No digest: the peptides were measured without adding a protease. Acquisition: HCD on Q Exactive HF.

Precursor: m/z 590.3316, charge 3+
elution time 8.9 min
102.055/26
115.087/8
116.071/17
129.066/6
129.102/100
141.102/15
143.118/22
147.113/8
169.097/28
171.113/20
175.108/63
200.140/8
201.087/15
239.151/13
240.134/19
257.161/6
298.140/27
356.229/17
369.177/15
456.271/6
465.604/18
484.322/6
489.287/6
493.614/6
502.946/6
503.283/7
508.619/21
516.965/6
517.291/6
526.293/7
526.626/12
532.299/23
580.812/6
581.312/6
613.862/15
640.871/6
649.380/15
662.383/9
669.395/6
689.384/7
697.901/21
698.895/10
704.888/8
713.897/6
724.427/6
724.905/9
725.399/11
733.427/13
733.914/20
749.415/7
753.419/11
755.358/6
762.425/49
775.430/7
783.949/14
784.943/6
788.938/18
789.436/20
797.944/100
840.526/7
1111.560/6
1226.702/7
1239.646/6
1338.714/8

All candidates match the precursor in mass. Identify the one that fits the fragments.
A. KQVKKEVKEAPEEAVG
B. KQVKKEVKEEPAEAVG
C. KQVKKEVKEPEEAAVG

Candidate B. b and y ions matched: 8 for A, 11 for B and 8 for C.

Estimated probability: 99%
Explained peaks: b(14)++ 797.944 | y(2) 175.108 | b(13)++ 762.425 | internal-EPA 298.140 | immonium E 102.055 | b(12)++ 697.901 | b(14)-NH3++ 789.436 | b(2)-NH3 240.134 | b(14)-H2O++ 788.938 | b(3) 356.229 | internal-PAEA 369.177 | b(10)++ 613.862 | b(2)-H2O 239.151 | b(13)-H2O++ 753.419 | b(11)++ 662.383 | b(12)-NH3++ 689.384 | b(10) 1226.702 | b(7) 840.526 | b(2) 257.161 | b(4) 484.322 | b(6)-NH3 724.427